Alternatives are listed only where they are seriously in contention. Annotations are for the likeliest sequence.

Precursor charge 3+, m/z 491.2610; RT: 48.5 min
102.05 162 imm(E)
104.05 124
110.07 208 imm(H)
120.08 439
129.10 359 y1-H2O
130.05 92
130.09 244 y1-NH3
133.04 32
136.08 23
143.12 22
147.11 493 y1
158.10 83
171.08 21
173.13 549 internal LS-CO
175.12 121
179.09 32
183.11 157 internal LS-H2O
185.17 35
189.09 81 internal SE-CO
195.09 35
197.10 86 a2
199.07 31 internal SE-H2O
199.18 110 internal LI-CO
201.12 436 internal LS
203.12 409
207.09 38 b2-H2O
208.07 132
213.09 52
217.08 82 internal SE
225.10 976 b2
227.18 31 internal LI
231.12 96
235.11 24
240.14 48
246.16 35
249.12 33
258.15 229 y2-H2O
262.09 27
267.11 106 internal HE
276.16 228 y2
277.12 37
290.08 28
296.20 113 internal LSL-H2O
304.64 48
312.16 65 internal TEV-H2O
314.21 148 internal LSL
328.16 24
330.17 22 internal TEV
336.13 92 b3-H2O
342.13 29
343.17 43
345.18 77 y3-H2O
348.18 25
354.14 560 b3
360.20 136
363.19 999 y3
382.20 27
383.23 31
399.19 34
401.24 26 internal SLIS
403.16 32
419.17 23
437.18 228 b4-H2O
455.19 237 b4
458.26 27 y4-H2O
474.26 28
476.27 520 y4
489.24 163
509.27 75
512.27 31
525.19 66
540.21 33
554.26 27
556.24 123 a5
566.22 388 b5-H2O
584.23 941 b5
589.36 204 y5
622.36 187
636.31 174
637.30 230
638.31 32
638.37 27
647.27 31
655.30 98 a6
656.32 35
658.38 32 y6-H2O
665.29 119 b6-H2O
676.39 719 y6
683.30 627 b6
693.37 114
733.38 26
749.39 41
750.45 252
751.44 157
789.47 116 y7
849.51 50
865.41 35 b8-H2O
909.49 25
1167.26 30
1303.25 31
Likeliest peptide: SHETEVLSLISEK 99%
Theoretical neutral mass: 1470.7566 Da; Explained intensity: 72%; Bond coverage: 11 of 12; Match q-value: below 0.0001; Protein match: V-type ATP synthase alpha chain (atpA, A0A0B7GVM1); Position in protein: 561-573; Precursor neutral mass: 1470.761 Da
Likely interfering peptide: GSATC(cam)ELIFENAR (3+, m/z 489.90): y1 175.12, y2 246.16, y3 360.20, y4 489.24, y5 636.31, y6 749.39

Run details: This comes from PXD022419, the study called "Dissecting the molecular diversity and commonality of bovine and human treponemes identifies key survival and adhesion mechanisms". Sample details: material: cell pellet. Proteolytic enzyme: trypsin. Acquisition instrument: Q Exactive.